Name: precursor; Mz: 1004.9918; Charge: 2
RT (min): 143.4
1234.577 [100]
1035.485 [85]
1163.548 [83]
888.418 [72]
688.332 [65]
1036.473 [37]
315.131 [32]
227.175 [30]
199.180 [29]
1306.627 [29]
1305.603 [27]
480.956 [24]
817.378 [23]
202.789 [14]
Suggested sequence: LLAQDYAAQFAEAEQGQR - 90%
Modified residues: none
Elemental formula: C87H133N25O30
Theoretical neutral mass: 2007.9650 Da
Error: +2.0 ppm
Share of listed intensity explained: 84%
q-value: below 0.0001
Protein: Outer membrane assembly lipoprotein YfiO (PA5441, Q9HTC5)
Protein's organism: Pseudomonas aeruginosa
Observed mass: 2007.969 Da
Fragment matches: {"a2": 199.180, "b2": 227.175, "internal-AQD": 315.131, "y6": 688.332, "y7": 817.378, "y8": 888.418, "y9": 1035.485, "y10": 1163.548, "y11": 1234.577, "y12": 1305.603}

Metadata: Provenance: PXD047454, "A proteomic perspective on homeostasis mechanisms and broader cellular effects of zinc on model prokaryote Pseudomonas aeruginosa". Derived from Pseudomonas aeruginosa PAO1. Conditions of this sample: material: cells; medium: M9 minimal medium; time: 16 h (mid-log phase). Proteins were cut into peptides with trypsin. Data acquired on Q Exactive.